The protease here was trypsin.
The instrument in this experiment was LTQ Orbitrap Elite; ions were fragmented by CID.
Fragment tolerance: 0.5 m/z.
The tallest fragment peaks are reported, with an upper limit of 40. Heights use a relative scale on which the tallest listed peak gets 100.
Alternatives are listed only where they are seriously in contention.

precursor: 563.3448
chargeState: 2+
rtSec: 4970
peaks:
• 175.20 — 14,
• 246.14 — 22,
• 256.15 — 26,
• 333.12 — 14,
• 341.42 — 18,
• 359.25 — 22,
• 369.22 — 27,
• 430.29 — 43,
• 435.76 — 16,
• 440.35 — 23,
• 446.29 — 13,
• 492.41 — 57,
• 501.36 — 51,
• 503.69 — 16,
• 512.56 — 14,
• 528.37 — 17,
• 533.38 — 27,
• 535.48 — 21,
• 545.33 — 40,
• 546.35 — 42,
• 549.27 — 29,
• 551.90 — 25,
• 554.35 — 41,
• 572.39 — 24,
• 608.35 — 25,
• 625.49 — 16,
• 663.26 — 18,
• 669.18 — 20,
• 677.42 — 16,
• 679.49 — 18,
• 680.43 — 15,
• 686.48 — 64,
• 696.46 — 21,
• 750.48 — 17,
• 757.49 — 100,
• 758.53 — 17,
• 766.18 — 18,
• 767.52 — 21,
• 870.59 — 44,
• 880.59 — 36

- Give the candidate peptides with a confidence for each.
  #1 AAIIANAAAIAR (99%)

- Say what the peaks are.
  757.49 is y8; 686.48 is y7; 492.41 is y10²⁺; 501.36 is y5; 870.59 is y9; 430.29 is y4; 880.59 is b10; 369.22 is b4; 256.15 is b3; 608.35 is b7-NH3; 572.39 is y6; 440.35 is b5; 246.14 is y2; 359.25 is y3; 767.52 is b9; 696.46 is b8; 679.49 is b8-NH3; 758.53 is y8+i; 750.48 is b9-NH3; 435.76 is y9²⁺; 625.49 is b7; 175.20 is y1

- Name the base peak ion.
  The peak at m/z 757.49 is assigned to y8, which represents the last 8 residues (ANAAAIAR), charge 1+.

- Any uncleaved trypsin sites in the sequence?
  Count: 0.

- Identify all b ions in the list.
  b3, b4, b5, b7, b8, b9 and b10.